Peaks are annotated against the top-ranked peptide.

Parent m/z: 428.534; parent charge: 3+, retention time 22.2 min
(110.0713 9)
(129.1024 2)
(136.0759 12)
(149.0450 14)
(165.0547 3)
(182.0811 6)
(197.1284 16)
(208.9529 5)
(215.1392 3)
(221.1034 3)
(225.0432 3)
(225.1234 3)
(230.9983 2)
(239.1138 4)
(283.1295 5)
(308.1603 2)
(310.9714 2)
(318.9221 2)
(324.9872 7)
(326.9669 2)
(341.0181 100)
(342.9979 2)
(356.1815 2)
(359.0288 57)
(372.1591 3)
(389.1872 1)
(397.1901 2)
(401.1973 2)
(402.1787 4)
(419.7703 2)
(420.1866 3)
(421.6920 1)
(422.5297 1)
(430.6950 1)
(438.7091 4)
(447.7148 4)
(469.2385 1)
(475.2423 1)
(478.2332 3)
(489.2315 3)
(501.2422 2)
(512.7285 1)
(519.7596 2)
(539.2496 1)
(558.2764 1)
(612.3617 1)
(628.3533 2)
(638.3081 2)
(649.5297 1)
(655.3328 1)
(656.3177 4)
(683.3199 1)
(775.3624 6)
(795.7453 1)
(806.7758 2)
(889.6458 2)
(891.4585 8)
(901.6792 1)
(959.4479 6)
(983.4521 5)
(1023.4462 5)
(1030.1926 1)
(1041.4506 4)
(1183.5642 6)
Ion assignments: y1 +Y (182.0811) | y2 +T (283.1295) | y3 +H (420.1866) | y5 +HV (656.3177) | y6++ +H (397.1901) | y7++ +T (447.7148) | y8 +M[+15.9949] (1041.4506) | b8++ (501.2422) | y3-H2O (402.1787) | y5-H2O (638.3081) | y6-H2O (775.3624) | y7-H2O++ (438.7091) | y8-H2O (1023.4462) | b2-H2O (225.1234) | b3-H2O (372.1591) | b8-H2O (983.4521) | a2 (215.1392) | parent-H2O+++ (422.5297) | int(THHV) (475.2423) | imm. H (110.0713) | imm. Y (136.0759)
Ranking:
1. ELM[+15.9949]THHVHTY - high
Formula: C56H82N16O17S; Explained intensity: 24%; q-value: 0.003; Species: Homo sapiens; Observed mass: 1282.580 Da

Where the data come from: Species: Homo sapiens. The sample: material: primary tumor tissue (large intestine); clinical group: colorectal adenocarcinoma; extract: HLA class I peptides (W6/32 immunoprecipitation). The samples were not digested with a protease. Measured on Orbitrap Ascend.